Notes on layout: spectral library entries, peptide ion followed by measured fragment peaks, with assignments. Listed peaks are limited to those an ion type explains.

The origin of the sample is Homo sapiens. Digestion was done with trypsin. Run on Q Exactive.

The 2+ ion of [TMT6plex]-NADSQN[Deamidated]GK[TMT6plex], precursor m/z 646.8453
230.170	100 = tag ion
316.218	14 = a1
344.213	27 = b1
376.276	9 = y1
387.254	11 = a2
415.251	10 = b2
433.297	69 = y2
530.277	46 = b3
548.322	12 = y3
617.309	8 = b4
638.333	5 = precursor-NH3(2+)
676.383	7 = y4
745.371	6 = b5
763.414	26 = y5
843.370	4 = b6-NH3
860.393	31 = b6
878.442	4 = y6
917.410	5 = b7
949.476	8 = y7
Probability correct: 99%

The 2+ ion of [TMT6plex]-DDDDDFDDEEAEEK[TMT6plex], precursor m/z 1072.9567
230.169	100 = tag ion
345.196	32 = b1
376.274	32 = y1
460.223	32 = b2
505.316	21 = y2
575.250	29 = b3
690.276	24 = b4
705.396	17 = y4
805.300	46 = b5
1067.397	21 = b7
1078.505	15 = y7
Probability correct: 99%

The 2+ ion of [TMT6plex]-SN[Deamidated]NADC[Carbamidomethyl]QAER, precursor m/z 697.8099
112.087	15 = imm. R-NH3
133.043	24 = imm. C(cam)
158.092	29 = y1-NH3
175.119	88 = y1
230.170	77 = tag ion
289.096	24 = int. C[Carbamidomethyl]Q
317.203	23 = b1
432.229	81 = b2
546.272	36 = b3
617.309	24 = b4
663.287	100 = y5
732.336	64 = b5
778.319	16 = y6
849.352	46 = y7
963.395	45 = y8
Probability correct: 98%